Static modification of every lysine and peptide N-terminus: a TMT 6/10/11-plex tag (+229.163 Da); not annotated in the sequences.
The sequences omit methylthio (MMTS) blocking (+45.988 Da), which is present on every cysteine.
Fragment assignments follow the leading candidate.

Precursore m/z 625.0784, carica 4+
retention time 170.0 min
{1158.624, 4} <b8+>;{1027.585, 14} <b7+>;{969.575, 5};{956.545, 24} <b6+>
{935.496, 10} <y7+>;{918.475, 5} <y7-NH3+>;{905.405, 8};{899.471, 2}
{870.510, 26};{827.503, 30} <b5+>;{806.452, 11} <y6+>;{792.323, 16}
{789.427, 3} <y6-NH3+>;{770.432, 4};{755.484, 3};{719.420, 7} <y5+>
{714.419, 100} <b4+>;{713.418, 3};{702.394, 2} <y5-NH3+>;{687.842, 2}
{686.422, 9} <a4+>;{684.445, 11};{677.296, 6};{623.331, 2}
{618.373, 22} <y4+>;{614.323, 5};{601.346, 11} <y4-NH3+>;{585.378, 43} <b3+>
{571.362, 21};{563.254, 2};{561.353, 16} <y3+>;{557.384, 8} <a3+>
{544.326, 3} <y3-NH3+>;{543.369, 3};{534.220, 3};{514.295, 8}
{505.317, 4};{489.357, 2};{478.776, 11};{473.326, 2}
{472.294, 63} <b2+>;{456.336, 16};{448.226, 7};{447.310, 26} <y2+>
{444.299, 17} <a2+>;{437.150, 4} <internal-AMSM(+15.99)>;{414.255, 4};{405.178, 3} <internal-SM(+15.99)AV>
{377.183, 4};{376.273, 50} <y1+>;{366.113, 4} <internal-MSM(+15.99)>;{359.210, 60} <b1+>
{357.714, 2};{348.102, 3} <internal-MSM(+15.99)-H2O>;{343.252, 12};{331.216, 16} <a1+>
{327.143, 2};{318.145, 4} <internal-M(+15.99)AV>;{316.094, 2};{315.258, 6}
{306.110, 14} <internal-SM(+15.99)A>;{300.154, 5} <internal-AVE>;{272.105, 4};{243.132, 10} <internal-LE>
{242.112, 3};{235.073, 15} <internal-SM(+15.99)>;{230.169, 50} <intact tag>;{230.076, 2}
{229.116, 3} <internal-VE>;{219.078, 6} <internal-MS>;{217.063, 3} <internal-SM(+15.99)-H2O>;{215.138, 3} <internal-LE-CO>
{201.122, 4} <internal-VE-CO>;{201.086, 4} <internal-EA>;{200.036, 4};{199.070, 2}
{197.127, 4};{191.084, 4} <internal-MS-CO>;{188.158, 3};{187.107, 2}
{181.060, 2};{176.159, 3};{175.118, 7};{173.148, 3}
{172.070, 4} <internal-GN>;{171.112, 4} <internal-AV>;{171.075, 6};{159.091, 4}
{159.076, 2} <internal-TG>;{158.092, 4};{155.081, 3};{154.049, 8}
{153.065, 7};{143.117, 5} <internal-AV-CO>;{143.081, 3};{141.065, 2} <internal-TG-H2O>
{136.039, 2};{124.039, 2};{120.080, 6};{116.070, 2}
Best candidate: ELLELEAMSM(+15.99)AVESTGNAK
Reliability: 0.95
Other candidates: nothing close
Monoisotopic mass: 2496.2857 Da | Mass error: -0.5 ppm | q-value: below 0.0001 | Observed mass: 2496.284 Da | Order taken from the database: S9-V12

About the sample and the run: The study covers Mus musculus and Rattus norvegicus. Peptides were generated by digestion with trypsin. MS used: Q Exactive HF.